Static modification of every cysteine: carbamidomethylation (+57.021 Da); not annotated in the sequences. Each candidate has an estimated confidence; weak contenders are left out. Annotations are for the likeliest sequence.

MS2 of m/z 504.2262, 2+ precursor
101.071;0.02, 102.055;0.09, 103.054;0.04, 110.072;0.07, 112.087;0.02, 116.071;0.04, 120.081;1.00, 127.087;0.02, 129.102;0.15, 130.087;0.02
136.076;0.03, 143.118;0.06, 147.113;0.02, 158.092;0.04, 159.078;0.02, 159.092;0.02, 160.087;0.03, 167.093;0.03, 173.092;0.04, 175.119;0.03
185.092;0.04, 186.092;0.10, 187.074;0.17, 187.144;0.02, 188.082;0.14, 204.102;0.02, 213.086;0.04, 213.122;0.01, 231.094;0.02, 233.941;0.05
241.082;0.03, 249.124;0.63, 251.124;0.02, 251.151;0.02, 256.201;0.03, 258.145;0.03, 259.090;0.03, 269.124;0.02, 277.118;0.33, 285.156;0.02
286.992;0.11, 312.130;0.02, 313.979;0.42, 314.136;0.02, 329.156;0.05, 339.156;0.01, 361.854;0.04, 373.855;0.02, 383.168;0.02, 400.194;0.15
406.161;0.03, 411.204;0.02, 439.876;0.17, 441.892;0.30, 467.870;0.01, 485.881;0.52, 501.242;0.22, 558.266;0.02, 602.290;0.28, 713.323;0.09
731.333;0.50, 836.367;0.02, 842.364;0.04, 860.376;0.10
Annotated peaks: imm(E) = 102.055; imm(R-NH3) = 112.087; imm(F) = 120.081; y1-NH3+ = 158.092; int. TA = 173.092; y1+ = 175.119; int. EE-H2O = 241.082; a2+ = 249.124; y5++ = 251.124; int. EE = 259.090; b2+ = 277.118; y3-NH3+ = 312.130; y3+ = 329.156; y4-NH3+ = 383.168; y4+ = 400.194; b3+ = 406.161; y5+ = 501.242; y6+ = 602.290; y7-H2O+ = 713.323; y7+ = 731.333; y8-H2O+ = 842.364; y8+ = 860.376
Best candidate: FEETTAD(-h2o)GR, strong
Elemental formula: C42H62N12O17 | Theoretical neutral mass: 1006.4356 Da | Error: +2.2 ppm | Cleavages seen: 7 of 8 | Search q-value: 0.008 | Protein: Fatty acid-binding protein 5 (FABP5, Q01469) | Position in protein: 73-81 | Taxon: Homo sapiens | Measured neutral mass: 1006.438 Da | Order not shown by the fragments: D7-G8

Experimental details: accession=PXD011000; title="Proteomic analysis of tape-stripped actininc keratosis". The sample comes from Homo sapiens. The sample: material: skin stratum corneum (tape strip); clinical group: actinic keratosis lesion. The protease used was trypsin. MS/MS on Q Exactive, fragmentation by HCD.